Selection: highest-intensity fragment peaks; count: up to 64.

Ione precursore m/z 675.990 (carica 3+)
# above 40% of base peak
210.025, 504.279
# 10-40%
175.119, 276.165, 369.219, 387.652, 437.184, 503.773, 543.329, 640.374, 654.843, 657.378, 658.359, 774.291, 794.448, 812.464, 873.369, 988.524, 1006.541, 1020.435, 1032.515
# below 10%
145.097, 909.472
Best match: C[Pyro-carbamidomethyl]DAHLGHVFPDGPPPTGLR, probability 0.65
Neutral mass: 2024.948 Da
Explained peaks:
* 175.119 = y1
* 543.329 = y5
* 640.374 = y6
* 369.219 = y7 2+
* 794.448 = y8
* 909.472 = y9
* 1006.541 = y10
* 503.773 = y10 2+
* 774.291 = b7
* 387.652 = b7 2+
* 873.369 = b8
* 437.184 = b8 2+
* 1020.435 = b9
* 988.524 = y10-H2O

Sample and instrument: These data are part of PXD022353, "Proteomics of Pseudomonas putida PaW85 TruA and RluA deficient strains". Species sampled: Pseudomonas putida KT2440. Sample details: strain: PaW85 (KT2440 isogenic); material: whole cells; genotype: rluA deletion; medium: M9 glucose + casamino acids; time: mid-log phase. Proteolysis: trypsin. The instrument was LTQ Orbitrap XL.